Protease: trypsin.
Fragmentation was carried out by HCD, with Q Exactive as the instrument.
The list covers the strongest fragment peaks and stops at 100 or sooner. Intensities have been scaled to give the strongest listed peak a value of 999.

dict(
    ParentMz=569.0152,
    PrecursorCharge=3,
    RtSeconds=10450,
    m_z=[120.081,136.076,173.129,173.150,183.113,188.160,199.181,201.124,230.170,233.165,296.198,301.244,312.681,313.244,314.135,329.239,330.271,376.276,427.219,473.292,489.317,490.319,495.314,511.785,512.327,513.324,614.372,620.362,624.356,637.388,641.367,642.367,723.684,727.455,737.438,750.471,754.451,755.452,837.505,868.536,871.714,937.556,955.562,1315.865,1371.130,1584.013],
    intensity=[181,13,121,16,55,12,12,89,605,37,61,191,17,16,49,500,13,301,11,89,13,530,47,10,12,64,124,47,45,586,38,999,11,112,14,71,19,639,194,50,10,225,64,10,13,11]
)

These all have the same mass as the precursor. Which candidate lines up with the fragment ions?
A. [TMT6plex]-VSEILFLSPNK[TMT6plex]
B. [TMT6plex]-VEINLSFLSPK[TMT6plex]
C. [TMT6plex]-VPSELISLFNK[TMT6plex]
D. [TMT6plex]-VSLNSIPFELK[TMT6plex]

C, sequence [TMT6plex]-VPSELISLFNK[TMT6plex]. The b and y ions that match come to 3 for A, 2 for B, 11 for C and 2 for D.

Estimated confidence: near certain, 99%
Annotation: immonium F at 120.081, IS-CO internal at 173.129, IS-H2O internal at 183.113, IS internal at 201.124, whole tag at 230.170, a1 at 301.244, PSE internal at 314.135, b1 at 329.239, y1 at 376.276, PSEL internal at 427.219, y2-NH3 at 473.292, y2 at 490.319, b3-H2O at 495.314, b3 at 513.324, a4 at 614.372, y3-NH3 at 620.362, b4-H2O at 624.356, y3 at 637.388, b4 at 642.367, a5 at 727.455, b5-H2O at 737.438, y4 at 750.471, b5 at 755.452, y5 at 837.505, b6 at 868.536, b7-H2O at 937.556, b7 at 955.562